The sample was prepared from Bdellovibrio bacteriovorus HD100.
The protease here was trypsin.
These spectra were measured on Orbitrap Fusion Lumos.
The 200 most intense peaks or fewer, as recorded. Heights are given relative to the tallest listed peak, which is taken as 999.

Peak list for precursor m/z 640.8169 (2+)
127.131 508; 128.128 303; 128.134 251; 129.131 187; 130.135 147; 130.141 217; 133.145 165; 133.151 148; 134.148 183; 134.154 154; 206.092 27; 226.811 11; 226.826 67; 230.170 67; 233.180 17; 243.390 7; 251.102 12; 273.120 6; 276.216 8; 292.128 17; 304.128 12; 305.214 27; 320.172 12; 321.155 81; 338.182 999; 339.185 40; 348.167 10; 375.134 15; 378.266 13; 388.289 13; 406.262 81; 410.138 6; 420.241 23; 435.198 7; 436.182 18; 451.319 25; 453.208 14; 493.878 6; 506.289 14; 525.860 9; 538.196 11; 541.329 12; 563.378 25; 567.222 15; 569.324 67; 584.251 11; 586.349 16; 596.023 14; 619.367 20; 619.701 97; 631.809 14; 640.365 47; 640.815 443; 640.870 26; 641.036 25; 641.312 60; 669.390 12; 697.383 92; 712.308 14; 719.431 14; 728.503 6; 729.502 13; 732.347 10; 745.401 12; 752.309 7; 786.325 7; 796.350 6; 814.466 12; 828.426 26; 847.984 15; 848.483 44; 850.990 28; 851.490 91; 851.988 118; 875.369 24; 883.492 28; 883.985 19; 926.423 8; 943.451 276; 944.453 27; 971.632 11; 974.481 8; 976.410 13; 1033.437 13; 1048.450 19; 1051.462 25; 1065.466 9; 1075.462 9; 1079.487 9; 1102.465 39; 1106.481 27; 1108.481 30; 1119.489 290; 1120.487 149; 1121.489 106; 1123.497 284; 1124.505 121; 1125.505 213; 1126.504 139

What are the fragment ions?
127.131 -> reporter | 128.128 -> reporter | 128.134 -> reporter | 129.131 -> reporter | 130.135 -> reporter | 130.141 -> reporter | 133.145 -> reporter | 133.151 -> reporter | 134.148 -> reporter | 134.154 -> reporter | 292.128 -> int YQ | 305.214 -> cleaved tag | 320.172 -> y2-H2O+ | 321.155 -> y2-NH3+ | 338.182 -> y2+ | 339.185 -> y2+ isotope | 375.134 -> int QMD | 378.266 -> a1+ | 406.262 -> b1+ | 410.138 -> int MDY | 435.198 -> y3-H2O+ | 436.182 -> y3-NH3+ | 453.208 -> y3+ | 538.196 -> int YQMD | 541.329 -> a2+ | 567.222 -> y4-NH3+ | 569.324 -> b2+ | 584.251 -> y4+ | 631.809 -> precursor-H2O++ | 640.815 -> precursor++ | 641.312 -> precursor++ isotope | 669.390 -> a3+ | 697.383 -> b3+ | 712.308 -> y5+ | 828.426 -> b4+ | 875.369 -> y6+ | 926.423 -> b5-NH3+ | 943.451 -> b5+ | 944.453 -> b5+ isotope

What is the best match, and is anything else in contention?
  [TMTpro]-TYQMDYR (confidence 98%)